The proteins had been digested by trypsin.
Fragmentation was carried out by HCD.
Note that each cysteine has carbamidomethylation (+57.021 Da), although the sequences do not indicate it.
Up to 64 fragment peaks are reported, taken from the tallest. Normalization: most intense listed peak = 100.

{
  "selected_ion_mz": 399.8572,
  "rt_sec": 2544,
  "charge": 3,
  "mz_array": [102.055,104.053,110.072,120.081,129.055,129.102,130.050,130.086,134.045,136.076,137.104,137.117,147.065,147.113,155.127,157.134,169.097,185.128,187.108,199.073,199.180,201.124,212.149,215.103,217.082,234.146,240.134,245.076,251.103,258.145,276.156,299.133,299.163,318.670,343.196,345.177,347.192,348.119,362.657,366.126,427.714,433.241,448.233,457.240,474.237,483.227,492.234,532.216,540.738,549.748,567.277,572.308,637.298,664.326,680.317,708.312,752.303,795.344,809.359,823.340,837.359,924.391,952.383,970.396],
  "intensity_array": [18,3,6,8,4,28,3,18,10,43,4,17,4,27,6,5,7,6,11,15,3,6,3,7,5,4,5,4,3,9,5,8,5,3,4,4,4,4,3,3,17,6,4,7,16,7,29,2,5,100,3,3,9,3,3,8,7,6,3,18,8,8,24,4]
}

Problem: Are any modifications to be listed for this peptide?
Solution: Negative.

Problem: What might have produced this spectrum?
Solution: VDEMRGYAEK
Conf.: 99%

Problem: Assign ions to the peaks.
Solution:
102.055 imm E
104.053 imm M
129.102 y(1)-H2O
130.086 y(1)-NH3
136.076 imm Y
147.113 y(1)
187.108 a(2)
215.103 b(2)
217.082 int. DE-CO
245.076 int. DE
258.145 y(2)-H2O
276.156 y(2)
347.192 y(3)
427.714 y(7)²⁺
448.233 int. RGYA
483.227 y(8)-H2O²⁺
492.234 y(8)²⁺
532.216 int. DEMR
540.738 y(9)-H2O²⁺
549.748 y(9)²⁺
567.277 y(5)

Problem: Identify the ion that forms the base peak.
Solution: The peak at m/z 549.748 is the ion y(9)²⁺, which here means the last 9 residues (DEMRGYAEK), charge 2+.